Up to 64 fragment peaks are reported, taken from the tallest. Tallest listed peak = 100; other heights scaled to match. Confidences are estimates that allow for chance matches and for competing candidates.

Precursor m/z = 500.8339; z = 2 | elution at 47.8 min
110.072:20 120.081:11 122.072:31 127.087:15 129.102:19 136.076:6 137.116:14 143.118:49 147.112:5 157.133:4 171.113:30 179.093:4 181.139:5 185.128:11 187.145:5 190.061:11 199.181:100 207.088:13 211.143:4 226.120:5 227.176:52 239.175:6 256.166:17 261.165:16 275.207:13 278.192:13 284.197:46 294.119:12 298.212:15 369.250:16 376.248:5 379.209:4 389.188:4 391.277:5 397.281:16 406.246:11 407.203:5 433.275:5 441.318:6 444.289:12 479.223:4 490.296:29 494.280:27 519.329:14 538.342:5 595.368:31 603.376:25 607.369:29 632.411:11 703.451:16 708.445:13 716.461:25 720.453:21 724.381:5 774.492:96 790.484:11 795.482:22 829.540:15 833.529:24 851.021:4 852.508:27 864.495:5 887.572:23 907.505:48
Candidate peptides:
  ILAAIIMKK [confident]
Modified residues: none
Chemical formula: C47H89N11O10S
Calculated mass: 999.6515 Da
Matched intensity: 37%
From protein: Double-stranded RNA-specific adenosine deaminase (ADAR, P55265)
Position in protein: 868-876
Taxon: Homo sapiens
Precursor neutral mass: 999.653 Da
Order taken from the database: none
Peak identities:
mz,ion
129.102,y1-H2O
147.112,y1
199.181,a2
227.176,b2
256.166,int LAA
275.207,y2
298.212,b3
369.250,b4
406.246,y3
444.289,y8²⁺
519.329,y4
632.411,y5
703.451,y6
708.445,b7-H2O
774.492,y7
887.572,y8

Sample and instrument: Taxon: Homo sapiens. Conditions of this sample: extract: whole proteome; method: triplex SILAC (light/medium/heavy), basic reversed-phase fractionation, Q Exactive; silac mix: light DMSO, medium lenalidomide 1 uM, heavy lenalidomide 10 uM; fraction: 11. Digestion was done with trypsin. Fragmentation technique: HCD.